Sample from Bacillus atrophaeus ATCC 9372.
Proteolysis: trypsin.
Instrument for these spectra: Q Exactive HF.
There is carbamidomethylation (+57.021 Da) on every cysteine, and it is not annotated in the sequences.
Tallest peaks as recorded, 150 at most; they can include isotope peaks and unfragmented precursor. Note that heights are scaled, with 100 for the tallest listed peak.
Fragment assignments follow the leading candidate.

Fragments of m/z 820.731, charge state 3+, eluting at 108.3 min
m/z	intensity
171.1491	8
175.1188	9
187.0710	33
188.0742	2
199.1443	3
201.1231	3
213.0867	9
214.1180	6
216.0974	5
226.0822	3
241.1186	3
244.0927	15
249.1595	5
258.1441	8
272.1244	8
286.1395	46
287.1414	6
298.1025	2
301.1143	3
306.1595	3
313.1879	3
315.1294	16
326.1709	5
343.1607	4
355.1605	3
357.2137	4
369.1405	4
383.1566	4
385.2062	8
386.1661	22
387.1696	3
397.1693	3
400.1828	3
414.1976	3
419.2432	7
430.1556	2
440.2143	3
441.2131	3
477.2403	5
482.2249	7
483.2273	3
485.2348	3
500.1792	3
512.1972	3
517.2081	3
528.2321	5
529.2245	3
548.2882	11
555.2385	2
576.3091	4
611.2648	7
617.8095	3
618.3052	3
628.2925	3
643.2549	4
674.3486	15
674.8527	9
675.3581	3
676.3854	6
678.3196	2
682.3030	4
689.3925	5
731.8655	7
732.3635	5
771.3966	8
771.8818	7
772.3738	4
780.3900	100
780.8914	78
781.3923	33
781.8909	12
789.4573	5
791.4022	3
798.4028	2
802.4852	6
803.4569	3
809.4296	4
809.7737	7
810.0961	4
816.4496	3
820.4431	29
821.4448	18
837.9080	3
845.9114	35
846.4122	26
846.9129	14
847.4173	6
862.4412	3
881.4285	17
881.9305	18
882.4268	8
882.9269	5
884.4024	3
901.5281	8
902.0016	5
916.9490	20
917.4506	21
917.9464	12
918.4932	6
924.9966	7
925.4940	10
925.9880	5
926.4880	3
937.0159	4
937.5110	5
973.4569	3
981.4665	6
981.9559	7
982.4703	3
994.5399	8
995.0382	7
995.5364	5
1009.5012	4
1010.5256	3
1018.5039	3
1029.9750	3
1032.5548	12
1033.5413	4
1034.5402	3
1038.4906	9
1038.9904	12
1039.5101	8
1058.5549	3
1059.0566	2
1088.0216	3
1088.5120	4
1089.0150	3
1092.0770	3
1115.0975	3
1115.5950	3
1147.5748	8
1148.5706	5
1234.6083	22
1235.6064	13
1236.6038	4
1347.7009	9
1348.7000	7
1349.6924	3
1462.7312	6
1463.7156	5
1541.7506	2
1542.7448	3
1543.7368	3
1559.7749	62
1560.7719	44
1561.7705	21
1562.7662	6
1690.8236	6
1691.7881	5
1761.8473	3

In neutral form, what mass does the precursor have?
Evaluating 3 × (m/z − 1.00728) gives 2459.171 Da.

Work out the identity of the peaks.
175.1188 is y_1 | 306.1595 is y_2 | 419.2432 is y_3 | 548.2882 is y_4 | 676.3854 is y_5 | 789.4573 is y_6 | 1032.5548 is y_8 | 1147.5748 is y_9 | 1234.6083 is y_10 | 617.8095 is y_10²⁺ | 1347.7009 is y_11 | 674.3486 is y_11²⁺ | 1462.7312 is y_12 | 731.8655 is y_12²⁺ | 1559.7749 is y_13 | 780.3900 is y_13²⁺ | 1690.8236 is y_14 | 845.9114 is y_14²⁺ | 1761.8473 is y_15 | 881.4285 is y_15²⁺ | 916.9490 is y_16²⁺ | 981.4665 is y_17²⁺ | 1038.4906 is y_18²⁺ | 1088.0216 is y_19²⁺ | 187.0710 is b_2 | 286.1395 is b_3 | 385.2062 is b_4 | 628.2925 is b_6 | 1541.7506 is y_13-H2O | 1542.7448 is y_13-NH3 | 771.8818 is y_13-NH3²⁺ | 1029.9750 is y_18-NH3²⁺ | 482.2249 is b_5-NH3 | 611.2648 is b_6-NH3 | 682.3030 is b_7-NH3 | 258.1441 is a_3 | 357.2137 is a_4 | 171.1491 is internal VV-CO | 199.1443 is internal VV | 201.1231 is internal LS | 213.0867 is internal PD | 214.1180 is internal VN | 216.0974 is internal NE-CO | 226.0822 is internal NE-H2O | 244.0927 is internal NE | 272.1244 is internal EAA | 313.1879 is internal VVN | 315.1294 is internal NEA | 326.1709 is internal PDL | 343.1607 is internal VNE | 386.1661 is internal NEAA | 414.1976 is internal VNEA | 528.2321 is internal PDLSD | 643.2549 is internal PDLSDD | 188.0742 is b_2 M+1 | 287.1414 is b_3 M+1 | 387.1696 is internal NEAA M+1 | 483.2273 is b_5-NH3 M+1 | 674.8527 is y_11²⁺ M+1 | 675.3581 is y_11²⁺ M+2 | 732.3635 is y_12²⁺ M+1 | 780.8914 is y_13²⁺ M+1 | 781.3923 is y_13²⁺ M+2 | 781.8909 is y_13²⁺ M+3 | 846.4122 is y_14²⁺ M+1 | 846.9129 is y_14²⁺ M+2 | 847.4173 is y_14²⁺ M+3 | 881.9305 is y_15²⁺ M+1 | 882.4268 is y_15²⁺ M+2 | 882.9269 is y_15²⁺ M+3 | 917.4506 is y_16²⁺ M+1 | 917.9464 is y_16²⁺ M+2 | 1038.9904 is y_18²⁺ M+1 | 1148.5706 is y_9 M+1 | 1235.6064 is y_10 M+1 | 1236.6038 is y_10 M+2 | 1348.7000 is y_11 M+1 | 1349.6924 is y_11 M+2 | 1543.7368 is y_13-NH3 M+1 | 1560.7719 is y_13 M+1 | 1561.7705 is y_13 M+2 | 1562.7662 is y_13 M+3

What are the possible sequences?
GEVVNEAAMPDLSDDQLKELMR (confident)

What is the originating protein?
Pyruvate dehydrogenase E1 component subunit alpha (BATR1942_05060, A0ABN3Z841), residues 33 to 54.

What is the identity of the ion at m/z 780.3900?
m/z 780.3900 represents y_13²⁺, namely the last 13 residues (PDLSDDQLKELMR), charge 2+.

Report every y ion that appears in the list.
y1, y2, y3, y4, y5, y6, y8, y9, y10, y11, y12, y13, y14, y15, y16, y17, y18 and y19.

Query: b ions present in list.
b2, b3, b4 and b6.